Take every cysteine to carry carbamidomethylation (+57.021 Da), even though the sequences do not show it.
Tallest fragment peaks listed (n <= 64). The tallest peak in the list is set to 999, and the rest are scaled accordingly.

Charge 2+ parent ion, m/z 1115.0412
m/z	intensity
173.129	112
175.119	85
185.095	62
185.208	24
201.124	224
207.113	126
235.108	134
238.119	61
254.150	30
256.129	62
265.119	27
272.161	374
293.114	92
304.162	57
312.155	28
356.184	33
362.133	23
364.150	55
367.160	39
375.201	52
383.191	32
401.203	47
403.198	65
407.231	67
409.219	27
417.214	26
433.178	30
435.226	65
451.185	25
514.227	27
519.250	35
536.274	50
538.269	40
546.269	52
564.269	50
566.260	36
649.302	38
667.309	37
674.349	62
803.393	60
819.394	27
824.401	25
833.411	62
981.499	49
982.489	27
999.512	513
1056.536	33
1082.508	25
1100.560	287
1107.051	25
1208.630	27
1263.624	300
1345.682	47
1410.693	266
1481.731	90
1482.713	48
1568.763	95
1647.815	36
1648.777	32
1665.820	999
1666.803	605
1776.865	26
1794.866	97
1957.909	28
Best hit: SLAYEPSAFYTPVEQLEER
Chance of being right: 99%
Modified residues: none | Theoretical neutral mass: 2228.0637 Da | Intensity explained: 77% | Stretches of unproven order: S1-L2, P12-V13, Q15-E17
Ion assignments: 175.119 [y1], 304.162 [y2], 674.349 [y5], 803.393 [y6], 999.512 [y8], 1100.560 [y9], 1263.624 [y10], 1410.693 [y11], 1481.731 [y12], 1568.763 [y13], 1665.820 [y14], 833.411 [y14++], 1794.866 [y15], 1957.909 [y16], 201.124 [b2], 272.161 [b3], 435.226 [b4], 564.269 [b5], 819.394 [b8], 981.499 [y8-H2O], 982.489 [y8-NH3], 1647.815 [y14-H2O], 1648.777 [y14-NH3], 824.401 [y14-H2O++], 254.150 [b3-H2O], 417.214 [b4-H2O], 173.129 [a2], 407.231 [a4], 536.274 [a5], 207.113 [int(AY-CO)], 235.108 [int(AY)], 238.119 [int(PSA-H2O)], 256.129 [int(PSA)], 265.119 [int(YT)], 293.114 [int(YE)], 364.150 [int(AYE)], 403.198 [int(PSAF)], 566.260 [int(PSAFY)], 667.309 [int(PSAFYT)]

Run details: Source organism: Bombyx mori. The sample: material: whole animal; time: egg, freshly laid (white); stage: egg. Protease: trypsin. Instrument: Orbitrap Exploris 480, HCD.